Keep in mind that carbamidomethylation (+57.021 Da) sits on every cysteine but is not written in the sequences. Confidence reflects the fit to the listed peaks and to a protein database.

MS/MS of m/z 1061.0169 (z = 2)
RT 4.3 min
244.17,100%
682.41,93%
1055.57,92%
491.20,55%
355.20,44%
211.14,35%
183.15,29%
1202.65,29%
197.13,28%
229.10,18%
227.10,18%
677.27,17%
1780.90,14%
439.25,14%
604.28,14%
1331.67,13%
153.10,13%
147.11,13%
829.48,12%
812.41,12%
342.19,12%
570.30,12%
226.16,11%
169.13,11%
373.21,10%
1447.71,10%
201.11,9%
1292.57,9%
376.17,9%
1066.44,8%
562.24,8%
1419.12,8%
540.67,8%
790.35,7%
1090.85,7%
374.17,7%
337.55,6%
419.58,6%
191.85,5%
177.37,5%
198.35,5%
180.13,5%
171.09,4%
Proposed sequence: LPMFDADEFPEFPVIEPK
Certainty: high, 98%
Modified residues: none
Formula: C101H145N19O29S
Monoisotopic mass: 2120.0176 Da
Intensity explained: 85%
Bonds covered: 11 of 17
Precursor neutral mass: 2120.019 Da
What each peak is: 147.11 -> y1; 169.13 -> int. PV-CO; 183.15 -> a2; 197.13 -> int. PV; 201.11 -> int. PM-CO; 211.14 -> b2; 226.16 -> y2-H2O; 227.10 -> int. PE; 229.10 -> int. PM; 244.17 -> y2; 342.19 -> b3; 355.20 -> y3-H2O; 373.21 -> y3; 374.17 -> int. EFP; 376.17 -> int. PMF; 439.25 -> int. PVIE; 491.20 -> int. PMFD; 562.24 -> int. PMFDA; 570.30 -> int. PEFPV; 604.28 -> b5; 682.41 -> y6; 790.35 -> b7; 829.48 -> y7; 1055.57 -> y9; 1066.44 -> b9; 1202.65 -> y10; 1292.57 -> b11; 1331.67 -> y11

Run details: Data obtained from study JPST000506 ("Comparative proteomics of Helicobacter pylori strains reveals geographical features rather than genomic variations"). Sample conditions: organism: Helicobacter pylori. Protease: trypsin.